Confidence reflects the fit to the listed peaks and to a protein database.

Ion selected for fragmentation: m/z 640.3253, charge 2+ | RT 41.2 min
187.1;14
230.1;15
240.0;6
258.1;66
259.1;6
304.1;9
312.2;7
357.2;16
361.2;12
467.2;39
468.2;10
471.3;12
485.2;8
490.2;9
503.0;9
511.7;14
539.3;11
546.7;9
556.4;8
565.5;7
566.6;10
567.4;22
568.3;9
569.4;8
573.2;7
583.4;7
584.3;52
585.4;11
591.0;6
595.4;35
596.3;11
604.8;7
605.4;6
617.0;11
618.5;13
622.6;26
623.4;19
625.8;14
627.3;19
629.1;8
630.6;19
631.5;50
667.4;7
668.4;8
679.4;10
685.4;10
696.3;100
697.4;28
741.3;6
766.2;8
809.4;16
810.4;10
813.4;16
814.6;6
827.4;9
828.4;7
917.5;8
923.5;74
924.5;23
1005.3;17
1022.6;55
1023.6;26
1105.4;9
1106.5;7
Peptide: AWVNLTQYER (prob. 0.99)
PTMs: none
Molecular formula: C58H86N16O17
Theoretical neutral mass: 1278.6357 Da
Precursor error: +0.3 ppm
Share of listed intensity explained: 70%
Source protein: Uncharacterized protein (Tb10.26.1000, Q389N4)
Location: 136-145
Species: Trypanosoma brucei
Stretches of unproven order: none
Matched peaks:
  230.1 a_2
  240.0 b_2-H2O
  258.1 b_2
  304.1 y_2
  357.2 b_3
  467.2 y_3
  468.2 y_3 13C
  471.3 b_4
  511.7 y_8++
  567.4 b_5-NH3
  568.3 b_5-NH3 13C
  584.3 b_5
  585.4 b_5 13C
  595.4 y_4
  596.3 y_4 13C
  604.8 y_9++
  631.5 precursor-H2O++
  667.4 b_6-H2O
  668.4 b_6-NH3
  679.4 y_5-NH3
  685.4 b_6
  696.3 y_5
  697.4 y_5 13C
  809.4 y_6
  810.4 y_6 13C
  813.4 b_7
  814.6 b_7 13C
  923.5 y_7
  924.5 y_7 13C
  1022.6 y_8
  1023.6 y_8 13C
  1105.4 b_9
  1106.5 b_9 13C

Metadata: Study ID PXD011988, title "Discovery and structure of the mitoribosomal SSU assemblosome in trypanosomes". The sample comes from Trypanosoma brucei brucei TREU927. Affinity-purified small subunit assembly intermediate of the Trypanosoma brucei mitochondrial ribosome was analysed by LC-MS/MS to inventory mitoribosomal proteins and maturation factors. The inventory supported a cryo-EM structure. No comparison groups are designed. The digest was prepared with trypsin. Data were collected on LTQ Orbitrap Elite. Expect fragment mass errors of up to 0.5 m/z.